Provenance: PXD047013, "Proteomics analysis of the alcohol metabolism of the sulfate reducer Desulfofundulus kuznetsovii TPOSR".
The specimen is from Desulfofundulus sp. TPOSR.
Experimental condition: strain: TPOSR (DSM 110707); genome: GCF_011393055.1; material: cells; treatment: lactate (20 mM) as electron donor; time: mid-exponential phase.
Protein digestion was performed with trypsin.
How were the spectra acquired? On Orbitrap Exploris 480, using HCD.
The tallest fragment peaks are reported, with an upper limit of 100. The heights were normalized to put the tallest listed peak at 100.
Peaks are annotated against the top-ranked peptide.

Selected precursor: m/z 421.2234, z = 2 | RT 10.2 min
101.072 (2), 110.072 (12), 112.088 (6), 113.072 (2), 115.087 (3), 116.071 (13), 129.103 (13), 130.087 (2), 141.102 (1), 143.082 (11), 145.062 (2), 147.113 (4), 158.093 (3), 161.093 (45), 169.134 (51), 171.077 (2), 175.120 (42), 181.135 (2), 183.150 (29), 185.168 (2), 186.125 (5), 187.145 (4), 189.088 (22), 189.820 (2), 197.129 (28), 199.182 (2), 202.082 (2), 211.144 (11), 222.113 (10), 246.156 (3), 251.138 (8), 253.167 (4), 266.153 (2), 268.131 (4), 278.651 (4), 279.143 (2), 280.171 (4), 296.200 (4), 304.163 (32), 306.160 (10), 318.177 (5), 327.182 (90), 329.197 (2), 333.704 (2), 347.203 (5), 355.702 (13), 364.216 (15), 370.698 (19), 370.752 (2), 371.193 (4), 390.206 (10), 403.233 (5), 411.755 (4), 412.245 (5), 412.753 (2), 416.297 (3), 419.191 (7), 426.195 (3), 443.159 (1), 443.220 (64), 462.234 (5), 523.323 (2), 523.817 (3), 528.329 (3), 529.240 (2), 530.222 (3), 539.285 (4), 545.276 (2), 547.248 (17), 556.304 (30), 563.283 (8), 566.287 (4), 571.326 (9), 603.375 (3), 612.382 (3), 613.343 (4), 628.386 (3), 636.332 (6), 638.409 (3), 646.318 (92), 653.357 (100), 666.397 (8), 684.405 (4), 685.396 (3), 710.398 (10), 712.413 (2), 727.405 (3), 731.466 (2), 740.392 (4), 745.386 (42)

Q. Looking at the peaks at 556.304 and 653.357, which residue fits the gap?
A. They sit 97.053 apart, and that matches proline (P) (residue mass 97.053).

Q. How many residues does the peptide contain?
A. It has 7 residues.

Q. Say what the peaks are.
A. 175.120 (y1 +R), 306.160 (y2 +M), 443.220 (y3 +H), 556.304 (y4 +I), 653.357 (y5 +P), 327.182 (y5 2+), 740.392 (y6 +S), 370.698 (y6 2+), 189.088 (b2 +TS), 158.093 (y1-NH3), 426.195 (y3-NH3), 636.332 (y5-NH3), 171.077 (b2-H2O), 268.131 (b3-H2O), 161.093 (a2), 183.150 (internal-PI-CO), 211.144 (internal-PI), 110.072 (imm H), 112.088 (imm R-NH3)

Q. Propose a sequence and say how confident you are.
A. TSPIHMR
Probability: 0.99

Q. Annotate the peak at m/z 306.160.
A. At m/z 306.160 the ion is y2, which denotes the last 2 residues (MR), charge 1+.